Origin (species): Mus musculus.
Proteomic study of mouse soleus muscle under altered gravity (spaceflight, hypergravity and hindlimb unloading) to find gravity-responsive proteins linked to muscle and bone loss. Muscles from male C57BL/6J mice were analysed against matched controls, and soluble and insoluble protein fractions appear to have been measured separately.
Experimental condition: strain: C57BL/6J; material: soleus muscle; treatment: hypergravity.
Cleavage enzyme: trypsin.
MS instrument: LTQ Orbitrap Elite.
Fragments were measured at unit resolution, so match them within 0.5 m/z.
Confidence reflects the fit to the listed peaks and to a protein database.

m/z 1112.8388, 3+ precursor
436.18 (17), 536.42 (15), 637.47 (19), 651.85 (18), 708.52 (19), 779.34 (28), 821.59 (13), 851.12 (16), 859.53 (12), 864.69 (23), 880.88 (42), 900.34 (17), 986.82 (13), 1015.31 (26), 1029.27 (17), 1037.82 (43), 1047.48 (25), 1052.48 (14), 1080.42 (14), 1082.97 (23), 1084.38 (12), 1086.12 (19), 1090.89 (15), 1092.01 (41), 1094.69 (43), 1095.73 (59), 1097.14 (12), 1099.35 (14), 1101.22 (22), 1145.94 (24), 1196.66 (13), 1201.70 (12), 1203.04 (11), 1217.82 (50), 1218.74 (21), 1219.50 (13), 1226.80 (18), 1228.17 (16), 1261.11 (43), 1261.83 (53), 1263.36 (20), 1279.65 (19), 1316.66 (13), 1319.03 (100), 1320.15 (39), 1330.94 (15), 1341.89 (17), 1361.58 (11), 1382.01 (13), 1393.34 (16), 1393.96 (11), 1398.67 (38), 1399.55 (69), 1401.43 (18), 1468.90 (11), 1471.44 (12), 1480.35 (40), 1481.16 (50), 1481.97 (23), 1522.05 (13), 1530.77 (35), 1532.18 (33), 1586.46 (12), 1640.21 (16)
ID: M(ox)ETYC(cam)N(deam)SGSTDTSSVINAVTHALTAATPYTR, tentative; else M(ox)ETYC(cam)NSGSTDTSSVIN(deam)AVTHALTAATPYTR, doubtful
Neutral mass: 3335.495 Da
Labelled peaks (top candidate):
436.18 17 unknown
536.42 15 y4
637.47 19 y5
651.85 18 unknown
708.52 19 y6
779.34 28 y7
821.59 13 unknown
851.12 16 unknown
859.53 12 unknown
864.69 23 unknown
880.88 42 unknown
900.34 17 y17++
986.82 13 unknown
1015.31 26 unknown
1029.27 17 unknown
1037.82 43 y20++
1047.48 25 b9
1052.48 14 unknown
1080.42 14 unknown
1082.97 23 unknown
1084.38 12 unknown
1086.12 19 unknown
1090.89 15 unknown
1092.01 41 unknown
1094.69 43 unknown
1095.73 59 unknown
1097.14 12 unknown
1099.35 14 unknown
1101.22 22 unknown
1145.94 24 y22++
1196.66 13 unknown
1201.70 12 y11
1203.04 11 unknown
1217.82 50 y24++
1218.74 21 unknown
1219.50 13 unknown
1226.80 18 unknown
1228.17 16 unknown
1261.11 43 y25++
1261.83 53 unknown
1263.36 20 b11
1279.65 19 b24++
1316.66 13 unknown
1319.03 100 y26++
1320.15 39 unknown
1330.94 15 unknown
1341.89 17 b26-H2O++
1361.58 11 unknown
1382.01 13 unknown
1393.34 16 unknown
1393.96 11 unknown
1398.67 38 y27++
1399.55 69 unknown
1401.43 18 b27++
1468.90 11 unknown
1471.44 12 y28-H2O++
1480.35 40 y28++
1481.16 50 unknown
1481.97 23 unknown
1522.05 13 unknown
1530.77 35 y29++
1532.18 33 unknown
1586.46 12 y30-H2O++
1640.21 16 unknown